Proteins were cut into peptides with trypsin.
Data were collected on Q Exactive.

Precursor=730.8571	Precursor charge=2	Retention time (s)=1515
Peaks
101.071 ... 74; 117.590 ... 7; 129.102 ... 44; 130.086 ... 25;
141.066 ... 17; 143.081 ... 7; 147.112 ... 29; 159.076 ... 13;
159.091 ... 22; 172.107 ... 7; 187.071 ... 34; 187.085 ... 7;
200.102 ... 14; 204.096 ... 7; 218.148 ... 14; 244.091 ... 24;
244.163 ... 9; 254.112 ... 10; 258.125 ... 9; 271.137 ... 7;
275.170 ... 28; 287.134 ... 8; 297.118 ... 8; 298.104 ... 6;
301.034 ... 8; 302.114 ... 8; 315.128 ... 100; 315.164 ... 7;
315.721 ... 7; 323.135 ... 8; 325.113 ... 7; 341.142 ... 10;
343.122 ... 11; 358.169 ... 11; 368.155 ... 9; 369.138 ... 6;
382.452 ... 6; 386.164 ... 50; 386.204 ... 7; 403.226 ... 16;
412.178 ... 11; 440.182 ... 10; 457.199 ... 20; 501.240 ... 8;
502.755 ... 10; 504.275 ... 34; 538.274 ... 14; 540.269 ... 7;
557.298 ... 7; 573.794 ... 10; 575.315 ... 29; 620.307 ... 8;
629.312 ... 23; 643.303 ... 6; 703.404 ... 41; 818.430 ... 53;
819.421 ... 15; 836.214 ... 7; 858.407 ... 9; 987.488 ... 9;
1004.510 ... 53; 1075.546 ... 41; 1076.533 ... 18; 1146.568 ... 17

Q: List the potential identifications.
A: ADQAAWDKATQGAK
Match confidence: 0.99
Other candidates: none in contention

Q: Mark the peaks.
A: {"b3+": 315.128, "immonium Q": 101.071, "y8+": 818.430, "y9+": 1004.510, "b4+": 386.164, "y1-H2O+": 129.102, "y7+": 703.404, "y10+": 1075.546, "y5+": 504.275, "b2+": 187.071, "y1+": 147.112, "y6+": 575.315, "y3+": 275.170, "y1-NH3+": 130.086, "int. DQ": 244.091, "y12-NH3++": 629.312, "immonium W": 159.091, "b5+": 457.199, "y11+": 1146.568, "y4+": 403.226, "int. QA": 200.102, "y10++": 538.274, "y2+": 218.148, "a2+": 159.076, "a4+": 358.169, "y9++": 502.755, "y11++": 573.794, "y9-NH3+": 987.488, "b4-H2O+": 368.155, "a3+": 287.134, "b3-H2O+": 297.118, "int. AWDK": 501.240, "int. WD": 302.114, "int. QAA": 271.137, "int. DKA": 315.164, "int. AA": 143.081, "y4-NH3+": 386.204, "int. QA-CO": 172.107, "y6-H2O+": 557.298, "b4-NH3+": 369.138, "b3-NH3+": 298.104}